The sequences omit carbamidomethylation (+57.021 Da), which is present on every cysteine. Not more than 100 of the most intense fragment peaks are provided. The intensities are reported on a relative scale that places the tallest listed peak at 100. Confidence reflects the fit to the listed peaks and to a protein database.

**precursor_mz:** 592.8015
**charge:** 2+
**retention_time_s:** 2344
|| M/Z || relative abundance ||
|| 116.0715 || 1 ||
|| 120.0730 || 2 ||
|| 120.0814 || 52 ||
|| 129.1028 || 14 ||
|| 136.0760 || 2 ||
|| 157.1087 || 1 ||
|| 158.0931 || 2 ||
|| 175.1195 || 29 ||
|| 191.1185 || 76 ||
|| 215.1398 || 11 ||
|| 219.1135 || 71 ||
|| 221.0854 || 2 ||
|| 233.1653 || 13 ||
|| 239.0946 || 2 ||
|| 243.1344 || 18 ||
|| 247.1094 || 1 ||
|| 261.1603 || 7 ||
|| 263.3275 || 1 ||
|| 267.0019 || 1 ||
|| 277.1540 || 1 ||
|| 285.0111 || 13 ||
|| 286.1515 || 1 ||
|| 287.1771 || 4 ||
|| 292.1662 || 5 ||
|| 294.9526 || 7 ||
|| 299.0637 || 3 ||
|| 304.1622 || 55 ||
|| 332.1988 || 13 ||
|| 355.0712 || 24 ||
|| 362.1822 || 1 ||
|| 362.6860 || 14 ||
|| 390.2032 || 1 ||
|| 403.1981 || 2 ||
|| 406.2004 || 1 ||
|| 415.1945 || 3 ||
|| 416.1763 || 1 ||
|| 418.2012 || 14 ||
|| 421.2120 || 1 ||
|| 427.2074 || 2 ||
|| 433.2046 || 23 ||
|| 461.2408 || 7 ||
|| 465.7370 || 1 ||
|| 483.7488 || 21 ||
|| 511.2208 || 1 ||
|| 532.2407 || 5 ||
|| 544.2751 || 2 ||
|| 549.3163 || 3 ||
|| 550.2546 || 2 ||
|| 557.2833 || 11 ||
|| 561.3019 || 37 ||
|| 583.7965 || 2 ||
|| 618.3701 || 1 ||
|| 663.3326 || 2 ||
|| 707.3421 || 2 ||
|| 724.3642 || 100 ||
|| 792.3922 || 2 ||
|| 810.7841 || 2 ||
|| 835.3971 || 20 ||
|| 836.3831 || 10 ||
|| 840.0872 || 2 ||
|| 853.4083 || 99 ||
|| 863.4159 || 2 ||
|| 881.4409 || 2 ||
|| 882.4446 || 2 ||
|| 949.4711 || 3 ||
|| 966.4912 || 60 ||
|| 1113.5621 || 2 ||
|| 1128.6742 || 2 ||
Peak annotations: y(1) (175.12) | y(2) (304.16) | y(3) (433.20) | y(4) (561.30) | y(5) (724.36) | y(5)++ (362.69) | y(6) (853.41) | y(6)++ (427.21) | y(7) (966.49) | y(7)++ (483.75) | y(8) (1113.56) | y(8)++ (557.28) | b(2) (219.11) | b(3) (332.20) | b(4) (461.24) | b(7) (881.44) | y(1)-H2O (157.11) | y(1)-NH3 (158.09) | y(2)-H2O (286.15) | y(3)-H2O (415.19) | y(3)-NH3 (416.18) | y(4)-NH3 (544.28) | y(5)-NH3 (707.34) | y(6)-H2O (835.40) | y(6)-NH3 (836.38) | y(6)-H2O++ (418.20) | y(7)-NH3 (949.47) | a(2) (191.12) | precursor-H2O++ (583.80) | int IE-CO (215.14) | int FI-CO (233.17) | int IE (243.13) | int FI (261.16) | int YK (292.17) | int FIE (390.20) | int EYK-H2O (403.20) | int IEY (406.20) | int EYK (421.21) | int EYKE (550.25) | immonium F (120.08) | immonium Y (136.08) | b(7) isotope (882.44)
Match: AFIEYKEER (99%)
PTMs: none | Elemental formula: C54H81N13O17 | Monoisotopic mass: 1183.5873 Da | Mass error: +0.9 ppm | Explained intensity: 89% | Backbone bonds with an ion: 8 of 8 | Source protein: U11/U12 small nuclear ribonucleoprotein 35 kDa protein (SNRNP35, Q16560) | Neutral mass: 1183.588 Da | Order not fixed by the main ion series: none

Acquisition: The sample comes from Homo sapiens. Fragmented by HCD.